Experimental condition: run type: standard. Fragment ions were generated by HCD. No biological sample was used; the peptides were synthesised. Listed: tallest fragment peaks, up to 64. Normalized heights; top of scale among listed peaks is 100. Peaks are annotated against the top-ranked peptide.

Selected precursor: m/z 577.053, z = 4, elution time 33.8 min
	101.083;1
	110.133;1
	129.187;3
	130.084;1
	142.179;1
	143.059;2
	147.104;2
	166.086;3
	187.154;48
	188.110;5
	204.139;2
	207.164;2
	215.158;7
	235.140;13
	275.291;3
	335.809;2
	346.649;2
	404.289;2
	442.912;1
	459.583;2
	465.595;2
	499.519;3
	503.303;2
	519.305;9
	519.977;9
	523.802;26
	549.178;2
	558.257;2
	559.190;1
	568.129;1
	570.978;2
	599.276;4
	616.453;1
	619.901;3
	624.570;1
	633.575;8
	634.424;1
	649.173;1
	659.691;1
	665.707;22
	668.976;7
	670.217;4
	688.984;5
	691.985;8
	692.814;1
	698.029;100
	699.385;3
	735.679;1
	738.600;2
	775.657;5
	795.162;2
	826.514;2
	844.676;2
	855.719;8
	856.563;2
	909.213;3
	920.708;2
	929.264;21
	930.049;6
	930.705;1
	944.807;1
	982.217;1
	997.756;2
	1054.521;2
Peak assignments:
ion	m/z
y9^2	519.305
y1-17	130.084
Call: TIPHFC(cam)GVQLDQRHLVEAGK
ID confidence: 0.60